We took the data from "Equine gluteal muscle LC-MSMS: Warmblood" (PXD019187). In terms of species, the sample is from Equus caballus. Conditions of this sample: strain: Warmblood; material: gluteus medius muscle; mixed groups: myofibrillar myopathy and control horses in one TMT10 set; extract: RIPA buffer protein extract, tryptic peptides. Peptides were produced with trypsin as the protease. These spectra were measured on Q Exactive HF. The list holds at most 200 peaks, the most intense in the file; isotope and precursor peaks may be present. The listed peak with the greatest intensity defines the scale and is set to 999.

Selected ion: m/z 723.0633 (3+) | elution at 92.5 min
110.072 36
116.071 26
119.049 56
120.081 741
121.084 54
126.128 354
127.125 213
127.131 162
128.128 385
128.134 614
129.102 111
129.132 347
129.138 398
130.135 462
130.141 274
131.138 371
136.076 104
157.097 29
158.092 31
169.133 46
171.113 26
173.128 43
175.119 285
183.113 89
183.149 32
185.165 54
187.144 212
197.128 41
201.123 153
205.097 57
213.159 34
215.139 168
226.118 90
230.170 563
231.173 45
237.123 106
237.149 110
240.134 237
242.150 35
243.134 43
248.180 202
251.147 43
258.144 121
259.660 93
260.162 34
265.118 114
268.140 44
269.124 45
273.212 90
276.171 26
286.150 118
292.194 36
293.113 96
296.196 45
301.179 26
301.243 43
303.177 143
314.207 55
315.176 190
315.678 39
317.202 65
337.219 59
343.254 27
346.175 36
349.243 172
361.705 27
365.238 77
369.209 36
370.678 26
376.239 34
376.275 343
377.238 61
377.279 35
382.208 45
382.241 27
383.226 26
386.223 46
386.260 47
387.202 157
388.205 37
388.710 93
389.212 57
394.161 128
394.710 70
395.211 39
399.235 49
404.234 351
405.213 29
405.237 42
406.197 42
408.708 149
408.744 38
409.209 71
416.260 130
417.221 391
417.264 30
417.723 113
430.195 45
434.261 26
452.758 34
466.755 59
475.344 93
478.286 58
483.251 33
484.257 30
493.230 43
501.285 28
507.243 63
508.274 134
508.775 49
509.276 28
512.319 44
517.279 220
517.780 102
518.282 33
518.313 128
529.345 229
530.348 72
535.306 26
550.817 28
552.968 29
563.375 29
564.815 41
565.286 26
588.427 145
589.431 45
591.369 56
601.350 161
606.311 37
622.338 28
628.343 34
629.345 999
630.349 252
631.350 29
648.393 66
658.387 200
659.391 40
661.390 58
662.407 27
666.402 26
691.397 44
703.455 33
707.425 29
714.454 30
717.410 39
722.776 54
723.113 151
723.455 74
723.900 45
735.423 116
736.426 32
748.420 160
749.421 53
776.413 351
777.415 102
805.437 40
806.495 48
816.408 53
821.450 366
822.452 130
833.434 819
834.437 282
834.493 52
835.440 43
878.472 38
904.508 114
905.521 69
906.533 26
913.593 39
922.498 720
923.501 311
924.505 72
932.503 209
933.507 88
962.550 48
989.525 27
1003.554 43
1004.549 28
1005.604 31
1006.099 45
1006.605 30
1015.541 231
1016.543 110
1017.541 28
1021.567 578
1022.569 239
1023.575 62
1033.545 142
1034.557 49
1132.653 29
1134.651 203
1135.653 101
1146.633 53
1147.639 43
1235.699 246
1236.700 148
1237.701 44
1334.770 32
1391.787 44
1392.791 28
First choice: [TMT6plex]-SSPQFGVTLVTYELLQR (almost certain, 99%)
PTMs: a TMT 6/10/11-plex tag on the N-terminus
Formula: C96[13C]4H160N23[15N]O29
Precursor mass error: -9.5 ppm
Explained intensity: 73%
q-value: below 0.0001
Neutral mass: 2166.168 Da
Peak annotations: 120.081 is Imm-F, 121.084 is Imm-F isotope, 126.128 is reporter, 127.125 is reporter, 127.131 is reporter, 128.128 is reporter, 128.134 is reporter, 129.102 is GV-CO internal, 129.132 is reporter, 129.138 is reporter, 130.135 is reporter, 130.141 is reporter, 131.138 is reporter, 136.076 is Imm-Y, 157.097 is GV internal, 158.092 is y1-NH3, 173.128 is VT-CO internal, 175.119 is y1, 183.113 is VT-H2O internal, 185.165 is LV-CO internal, 187.144 is TL-CO internal, 197.128 is TL-H2O internal, 201.123 is VT internal, 205.097 is FG internal, 213.159 is LV internal, 215.139 is TL internal, 226.118 is PQ internal, 230.170 is tag ion, 231.173 is tag ion isotope, 237.123 is TY-CO internal, 240.134 is GVT-H2O internal, 242.150 is LQ internal, 243.134 is EL internal, 258.144 is GVT internal, 265.118 is TY internal, 286.150 is y2-NH3, 293.113 is YE internal, 296.196 is VTL-H2O internal, 303.177 is y2, 314.207 is VTL internal, 317.202 is b1, 376.239 is a2, 386.223 is b2-H2O, 394.161 is TYE internal, 399.235 is y3-NH3, 404.234 is b2, 405.213 is FGVT internal, 405.237 is b2 isotope, 406.197 is YEL internal, 416.260 is y3, 417.264 is y3 isotope, 493.230 is VTYE internal, 501.285 is b3, 507.243 is TYEL internal, 512.319 is y4-NH3, 529.345 is y4, 530.348 is y4 isotope, 601.350 is a4, 629.345 is b4, 630.349 is b4 isotope, 631.350 is b4 2nd isotope, 658.387 is y5, 659.391 is y5 isotope, 748.420 is a5, 749.421 is a5 isotope, 776.413 is b5, 777.415 is b5 isotope, 805.437 is a6, 816.408 is b6-NH3, 821.450 is y6, 822.452 is y6 isotope, 833.434 is b6, 834.437 is b6 isotope, 835.440 is b6 2nd isotope, 904.508 is a7, 922.498 is y7, 923.501 is y7 isotope, 924.505 is y7 2nd isotope, 932.503 is b7, 933.507 is b7 isotope, 1003.554 is y8-H2O, 1004.549 is y8-H2O isotope, 1015.541 is b8-H2O, 1016.543 is b8-H2O isotope, 1017.541 is b8-H2O 2nd isotope, 1021.567 is y8, 1022.569 is y8 isotope, 1023.575 is y8 2nd isotope, 1033.545 is b8, 1034.557 is b8 isotope, 1134.651 is y9, 1135.653 is y9 isotope, 1146.633 is b9, 1147.639 is b9 isotope, 1235.699 is y10, 1236.700 is y10 isotope, 1237.701 is y10 2nd isotope, 1334.770 is y11, 1391.787 is y12, 1392.791 is y12 isotope